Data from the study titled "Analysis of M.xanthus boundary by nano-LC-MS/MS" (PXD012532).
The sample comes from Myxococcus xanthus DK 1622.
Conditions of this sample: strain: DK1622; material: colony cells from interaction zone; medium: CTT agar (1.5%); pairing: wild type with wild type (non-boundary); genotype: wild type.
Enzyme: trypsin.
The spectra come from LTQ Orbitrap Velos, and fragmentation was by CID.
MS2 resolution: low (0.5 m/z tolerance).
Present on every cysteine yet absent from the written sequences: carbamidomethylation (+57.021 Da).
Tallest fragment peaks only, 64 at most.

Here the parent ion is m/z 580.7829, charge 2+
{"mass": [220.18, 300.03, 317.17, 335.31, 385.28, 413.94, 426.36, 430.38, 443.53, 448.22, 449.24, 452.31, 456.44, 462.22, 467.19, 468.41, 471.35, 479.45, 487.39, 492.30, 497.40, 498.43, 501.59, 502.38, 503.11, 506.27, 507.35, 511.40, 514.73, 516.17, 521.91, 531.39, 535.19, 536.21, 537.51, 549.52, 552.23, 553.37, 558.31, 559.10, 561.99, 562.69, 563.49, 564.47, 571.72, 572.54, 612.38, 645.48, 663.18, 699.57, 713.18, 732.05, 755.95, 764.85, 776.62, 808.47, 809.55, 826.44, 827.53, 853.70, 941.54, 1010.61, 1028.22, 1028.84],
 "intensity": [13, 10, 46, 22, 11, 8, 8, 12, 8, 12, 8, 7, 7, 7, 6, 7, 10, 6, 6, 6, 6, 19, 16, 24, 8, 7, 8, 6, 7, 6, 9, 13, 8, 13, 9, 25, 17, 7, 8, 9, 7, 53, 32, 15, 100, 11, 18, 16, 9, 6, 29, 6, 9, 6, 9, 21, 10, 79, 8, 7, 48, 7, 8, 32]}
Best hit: TPWINTIDSN
Assignment confidence: almost certain
PTMs: none; Error: +0.3 ppm; Neutral mass: 1159.551 Da; Order not fixed by the main ion series: T1-W3
Peak labels: {"220.18": "y2", "317.17": "y3-H2O", "335.31": "y3", "385.28": "b3", "448.22": "y4", "498.43": "b4", "531.39": "y5-H2O", "549.52": "y5", "571.72": "p-H2O²⁺", "612.38": "b5", "663.18": "y6", "776.62": "y7", "808.47": "b7-H2O", "809.55": "b7-H2O 13C", "826.44": "b7", "827.53": "b7 13C", "941.54": "b8", "1010.61": "b9-H2O", "1028.84": "b9"}